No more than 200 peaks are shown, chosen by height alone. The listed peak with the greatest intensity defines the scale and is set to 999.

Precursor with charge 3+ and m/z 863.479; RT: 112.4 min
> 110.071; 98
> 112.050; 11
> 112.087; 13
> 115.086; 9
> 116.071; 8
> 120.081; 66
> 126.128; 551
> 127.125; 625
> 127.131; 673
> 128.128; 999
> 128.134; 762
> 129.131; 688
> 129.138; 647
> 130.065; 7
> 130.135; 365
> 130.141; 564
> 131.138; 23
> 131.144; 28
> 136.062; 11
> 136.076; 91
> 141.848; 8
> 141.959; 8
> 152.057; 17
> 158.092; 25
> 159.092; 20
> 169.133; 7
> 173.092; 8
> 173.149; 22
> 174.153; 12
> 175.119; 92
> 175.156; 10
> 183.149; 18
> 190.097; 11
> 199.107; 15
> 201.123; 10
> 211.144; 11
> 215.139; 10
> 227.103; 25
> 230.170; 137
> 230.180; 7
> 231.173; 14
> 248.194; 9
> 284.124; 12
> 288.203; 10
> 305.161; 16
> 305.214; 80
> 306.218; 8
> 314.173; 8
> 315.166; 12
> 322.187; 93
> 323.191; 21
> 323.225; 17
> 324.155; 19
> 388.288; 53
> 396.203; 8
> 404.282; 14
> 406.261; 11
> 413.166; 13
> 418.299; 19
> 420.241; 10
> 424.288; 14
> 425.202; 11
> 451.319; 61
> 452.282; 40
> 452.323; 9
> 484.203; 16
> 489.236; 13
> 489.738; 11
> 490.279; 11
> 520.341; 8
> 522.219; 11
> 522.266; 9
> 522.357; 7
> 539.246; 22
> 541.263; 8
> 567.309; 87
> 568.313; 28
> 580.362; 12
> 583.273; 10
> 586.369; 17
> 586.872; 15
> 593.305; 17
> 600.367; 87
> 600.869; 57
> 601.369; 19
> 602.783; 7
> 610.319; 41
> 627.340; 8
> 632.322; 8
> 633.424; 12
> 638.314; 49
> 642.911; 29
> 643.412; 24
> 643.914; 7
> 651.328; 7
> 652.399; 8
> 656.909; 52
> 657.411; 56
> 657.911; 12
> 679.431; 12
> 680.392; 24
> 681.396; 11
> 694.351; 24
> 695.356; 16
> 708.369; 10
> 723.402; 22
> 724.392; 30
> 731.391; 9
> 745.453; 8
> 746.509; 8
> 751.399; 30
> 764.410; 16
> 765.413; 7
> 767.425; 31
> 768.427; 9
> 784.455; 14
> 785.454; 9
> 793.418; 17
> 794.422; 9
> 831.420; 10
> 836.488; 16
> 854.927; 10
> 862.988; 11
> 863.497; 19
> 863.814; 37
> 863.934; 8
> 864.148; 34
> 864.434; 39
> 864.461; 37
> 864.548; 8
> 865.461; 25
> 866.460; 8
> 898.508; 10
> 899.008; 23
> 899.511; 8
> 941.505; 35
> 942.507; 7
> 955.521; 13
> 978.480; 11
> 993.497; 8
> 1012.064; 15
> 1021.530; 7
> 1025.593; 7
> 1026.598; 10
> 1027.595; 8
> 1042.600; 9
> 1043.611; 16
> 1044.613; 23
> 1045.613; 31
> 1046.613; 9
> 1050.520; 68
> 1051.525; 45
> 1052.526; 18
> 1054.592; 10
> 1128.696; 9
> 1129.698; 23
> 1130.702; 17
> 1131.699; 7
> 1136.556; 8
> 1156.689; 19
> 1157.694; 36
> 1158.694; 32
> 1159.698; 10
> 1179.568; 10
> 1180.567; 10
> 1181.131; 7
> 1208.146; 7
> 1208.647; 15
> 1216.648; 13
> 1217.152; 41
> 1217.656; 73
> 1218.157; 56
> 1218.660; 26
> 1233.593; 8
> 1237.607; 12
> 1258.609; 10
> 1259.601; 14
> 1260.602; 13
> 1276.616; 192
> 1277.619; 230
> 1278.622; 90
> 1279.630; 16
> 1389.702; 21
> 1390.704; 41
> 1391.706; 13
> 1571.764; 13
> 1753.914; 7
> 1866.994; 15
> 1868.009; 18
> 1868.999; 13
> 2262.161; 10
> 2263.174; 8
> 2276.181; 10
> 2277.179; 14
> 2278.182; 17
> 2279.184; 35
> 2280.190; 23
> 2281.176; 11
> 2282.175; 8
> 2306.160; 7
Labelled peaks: 112.087 [immonium R-NH3] | 120.081 [immonium F] | 126.128 [reporter ion] | 127.125 [reporter ion] | 127.131 [reporter ion] | 128.128 [reporter ion] | 128.134 [reporter ion] | 129.131 [reporter ion] | 129.138 [reporter ion] | 130.135 [reporter ion] | 130.141 [reporter ion] | 131.138 [reporter ion] | 131.144 [reporter ion] | 158.092 [y1-NH3] | 175.119 [y1] | 284.124 [internal-PEG] | 305.161 [y2-NH3] | 305.214 [whole tag] | 306.218 [whole tag isotope] | 322.187 [y2] | 323.191 [y2 isotope] | 413.166 [internal-PEGE] | 424.288 [a1] | 452.282 [b1] | 484.203 [internal-PEGEA] | 522.266 [y4] | 567.309 [b2] | 568.313 [b2 isotope] | 583.273 [internal-PEGEAV] | 593.305 [y5] | 600.367 [b5++] | 600.869 [b5++ isotope] | 601.369 [b5++ 2nd isotope] | 633.424 [internal-LSK(+304.21)] | 652.399 [a3] | 656.909 [b6++] | 657.411 [b6++ isotope] | 657.911 [b6++ 2nd isotope] | 680.392 [b3] | 681.396 [b3 isotope] | 694.351 [y6] | 695.356 [y6 isotope] | 746.509 [internal-LSK(+304.21)I] | 767.425 [b4] | 768.427 [b4 isotope] | 793.418 [y7] | 794.422 [y7 isotope] | 898.508 [b11++] | 993.497 [y9] | 1050.520 [y10] | 1051.525 [y10 isotope] | 1052.526 [y10 2nd isotope] | 1179.568 [y11] | 1180.567 [y11 isotope] | 1258.609 [y12-H2O] | 1259.601 [y12-H2O isotope] | 1260.602 [y12-H2O 2nd isotope] | 1276.616 [y12] | 1277.619 [y12 isotope] | 1278.622 [y12 2nd isotope] | 1279.630 [y12 3rd isotope] | 1389.702 [y13]
Possible identities:
1. (+304.21)-FDLSK(+304.21)IPEGEAVTAAEFR - confident, 99%
Modifications: a TMTpro tag on the N-terminus and a TMTpro tag on K5; Molecular formula: C105[13C]14H188N24[15N]4O35; Share of listed intensity explained: 75%; Bonds covered: 15 of 17; Organism: Homo sapiens; Neutral mass: 2587.415 Da; Order taken from the database: E10-A11, A15-E16

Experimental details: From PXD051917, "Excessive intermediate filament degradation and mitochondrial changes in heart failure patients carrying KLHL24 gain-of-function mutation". The sample was obtained from Homo sapiens. Cleavage enzyme: trypsin. Fragmentation: HCD; instrument: Orbitrap Exploris 480.